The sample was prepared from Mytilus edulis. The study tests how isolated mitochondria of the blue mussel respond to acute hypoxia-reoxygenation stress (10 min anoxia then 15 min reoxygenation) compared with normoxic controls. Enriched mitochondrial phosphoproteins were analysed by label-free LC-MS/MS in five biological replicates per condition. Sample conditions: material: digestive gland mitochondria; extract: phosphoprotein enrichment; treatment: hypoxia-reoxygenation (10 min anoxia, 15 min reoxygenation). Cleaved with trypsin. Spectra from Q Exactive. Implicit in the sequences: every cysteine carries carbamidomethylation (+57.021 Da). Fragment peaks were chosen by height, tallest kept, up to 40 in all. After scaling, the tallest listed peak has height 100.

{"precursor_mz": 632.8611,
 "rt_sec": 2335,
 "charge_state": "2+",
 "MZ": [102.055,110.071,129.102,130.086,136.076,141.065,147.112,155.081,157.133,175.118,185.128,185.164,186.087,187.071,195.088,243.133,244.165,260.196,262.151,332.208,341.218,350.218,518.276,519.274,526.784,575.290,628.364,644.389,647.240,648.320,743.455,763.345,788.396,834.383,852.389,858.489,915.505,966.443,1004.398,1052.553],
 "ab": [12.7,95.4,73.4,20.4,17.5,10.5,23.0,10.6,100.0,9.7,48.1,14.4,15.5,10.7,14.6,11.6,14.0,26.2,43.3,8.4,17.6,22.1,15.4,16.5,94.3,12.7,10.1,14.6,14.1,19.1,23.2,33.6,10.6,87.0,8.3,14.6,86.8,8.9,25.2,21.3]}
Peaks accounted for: 110.07 H immonium, 526.78 y9²⁺, 915.51 y8, 129.10 y1-H2O, 743.46 y6, 147.11 y1, 350.22 b3, 1052.55 y9, 130.09 y1-NH3, 341.22 y3, 518.28 y9-NH3²⁺, 195.09 internal HG, 858.49 y7, 644.39 y5, 185.16 a2, 244.17 y2, 332.21 b3-H2O
Peptide call: LVHGDVFRPPK
Reliability: very high, 99%
Other possibilities: none
Share of listed intensity explained: 50%
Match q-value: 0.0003
Protein: Transmembrane 9 superfamily member (MEDL_4754, A0A8S3Q2D0)
Protein positions: 91-101